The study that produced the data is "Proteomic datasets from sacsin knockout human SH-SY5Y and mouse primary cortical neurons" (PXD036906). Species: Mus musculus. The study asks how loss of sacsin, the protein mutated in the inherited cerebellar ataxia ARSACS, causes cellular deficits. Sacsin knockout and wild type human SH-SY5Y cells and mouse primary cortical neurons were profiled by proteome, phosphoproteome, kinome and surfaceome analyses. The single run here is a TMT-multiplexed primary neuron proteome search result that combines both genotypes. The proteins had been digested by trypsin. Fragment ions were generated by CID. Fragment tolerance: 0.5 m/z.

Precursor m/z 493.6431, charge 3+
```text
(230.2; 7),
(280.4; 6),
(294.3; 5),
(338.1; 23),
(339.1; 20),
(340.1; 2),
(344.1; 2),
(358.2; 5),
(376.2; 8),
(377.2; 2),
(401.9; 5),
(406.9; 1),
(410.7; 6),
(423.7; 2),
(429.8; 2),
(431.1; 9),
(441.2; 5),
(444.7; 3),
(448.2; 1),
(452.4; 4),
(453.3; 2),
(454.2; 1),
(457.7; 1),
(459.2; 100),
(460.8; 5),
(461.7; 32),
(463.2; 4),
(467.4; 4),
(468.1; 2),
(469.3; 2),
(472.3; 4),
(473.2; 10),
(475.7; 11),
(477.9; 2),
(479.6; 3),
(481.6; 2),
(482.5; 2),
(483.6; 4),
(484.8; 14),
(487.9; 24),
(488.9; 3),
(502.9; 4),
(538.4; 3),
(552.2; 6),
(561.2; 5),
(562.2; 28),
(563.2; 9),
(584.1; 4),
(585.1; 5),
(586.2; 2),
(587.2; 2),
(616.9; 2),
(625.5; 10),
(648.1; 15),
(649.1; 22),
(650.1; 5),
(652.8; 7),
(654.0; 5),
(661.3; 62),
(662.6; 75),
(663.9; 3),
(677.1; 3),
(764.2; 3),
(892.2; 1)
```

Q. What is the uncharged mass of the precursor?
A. Taking the proton mass 1.00728 off the m/z and then multiplying by 3 gives 1477.907 Da.

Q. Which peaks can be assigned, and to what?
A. 376.2 y1+ +K(+229.16), 562.2 y3+ +SV, 459.2 b4++, 502.9 b5++ +S, 487.9 precursor-H2O+++, 377.2 y1+ M+1, 563.2 y3+ M+1

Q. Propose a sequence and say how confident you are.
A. (+229.16)-K(+229.16)QSDSVK(+229.16)
Certainty: almost certain

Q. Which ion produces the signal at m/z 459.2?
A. Peak m/z 459.2 -> b4++: the first 4 residues (KQSD), charge 2+.